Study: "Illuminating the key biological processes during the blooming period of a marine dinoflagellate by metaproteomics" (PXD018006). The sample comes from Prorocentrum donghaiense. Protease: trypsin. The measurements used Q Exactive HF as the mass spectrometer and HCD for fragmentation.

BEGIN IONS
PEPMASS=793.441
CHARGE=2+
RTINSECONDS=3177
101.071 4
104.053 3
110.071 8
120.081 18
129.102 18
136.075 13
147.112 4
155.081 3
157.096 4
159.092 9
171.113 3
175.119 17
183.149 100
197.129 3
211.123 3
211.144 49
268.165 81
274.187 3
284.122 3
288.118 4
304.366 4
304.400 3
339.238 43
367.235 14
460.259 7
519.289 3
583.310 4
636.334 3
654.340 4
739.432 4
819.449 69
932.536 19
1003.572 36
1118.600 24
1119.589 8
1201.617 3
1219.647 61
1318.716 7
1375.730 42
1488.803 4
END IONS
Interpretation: PLGVTDALPVYWVR
Estimated confidence: 0.99
Modified residues: none; Formula: C76H116N18O19; Theoretical neutral mass: 1584.8664 Da; Bond coverage: 10 of 13; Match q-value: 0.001; Observed mass: 1584.867 Da; Termini: one end was not made by the enzyme; Order taken from the database: P9-W12
Fragment ions:
m/z 129.102: int(GV-CO)
m/z 136.075: Imm-Y
m/z 157.096: int(GV)
m/z 159.092: Imm-W
m/z 171.113: int(LG)
m/z 175.119: y1
m/z 183.149: a2
m/z 197.129: int(PV)
m/z 211.144: b2
m/z 268.165: b3
m/z 274.187: y2
m/z 288.118: int(TDA)
m/z 339.238: a4
m/z 367.235: b4
m/z 583.310: b6
m/z 636.334: b7-H2O
m/z 654.340: b7
m/z 819.449: y6
m/z 932.536: y7
m/z 1003.572: y8
m/z 1118.600: y9
m/z 1219.647: y10
m/z 1318.716: y11
m/z 1375.730: y12
m/z 1488.803: y13